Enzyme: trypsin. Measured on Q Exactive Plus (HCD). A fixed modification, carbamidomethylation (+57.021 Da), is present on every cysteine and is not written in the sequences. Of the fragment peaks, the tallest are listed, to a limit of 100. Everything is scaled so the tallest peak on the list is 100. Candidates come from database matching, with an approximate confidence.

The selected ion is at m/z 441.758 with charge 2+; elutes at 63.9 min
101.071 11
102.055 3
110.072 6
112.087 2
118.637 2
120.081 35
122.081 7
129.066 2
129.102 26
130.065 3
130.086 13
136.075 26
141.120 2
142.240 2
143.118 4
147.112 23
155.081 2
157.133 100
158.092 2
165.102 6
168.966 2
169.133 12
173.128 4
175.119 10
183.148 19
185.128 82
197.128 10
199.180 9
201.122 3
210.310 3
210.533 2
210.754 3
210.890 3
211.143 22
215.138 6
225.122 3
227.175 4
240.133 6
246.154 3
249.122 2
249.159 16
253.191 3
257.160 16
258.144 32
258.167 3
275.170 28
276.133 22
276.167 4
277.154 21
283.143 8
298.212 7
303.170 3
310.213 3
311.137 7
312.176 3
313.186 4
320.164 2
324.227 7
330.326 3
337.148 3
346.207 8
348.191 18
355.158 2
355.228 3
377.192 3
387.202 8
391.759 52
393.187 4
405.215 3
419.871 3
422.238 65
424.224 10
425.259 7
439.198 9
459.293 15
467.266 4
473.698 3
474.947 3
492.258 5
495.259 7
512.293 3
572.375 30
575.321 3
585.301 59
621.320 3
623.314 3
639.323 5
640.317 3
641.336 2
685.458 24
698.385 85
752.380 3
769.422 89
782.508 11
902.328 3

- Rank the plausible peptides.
  #1 IALYFQK 99%

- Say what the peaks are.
  y1 at 147.112 | y2 at 275.170 | y3 at 422.238 | y4 at 585.301 | y5 at 698.385 | y6 at 769.422 | b2 at 185.128 | b3 at 298.212 | y1-H2O at 129.102 | y1-NH3 at 130.086 | y2-H2O at 257.160 | y2-NH3 at 258.144 | y3-NH3 at 405.215 | a2 at 157.133 | int LY-CO at 249.159 | int FQ at 276.133 | int LY at 277.154 | int YF-CO at 283.143 | int YF at 311.137 | int ALY at 348.191 | int LYF at 424.224 | int YFQ at 439.198 | int ALYF at 495.259 | imm(Q) at 101.071 | imm(F) at 120.081 | imm(Y) at 136.075

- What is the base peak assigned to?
  You are looking at a2 at m/z 157.133, which corresponds to the first 2 residues (IA), charge 1+, minus CO.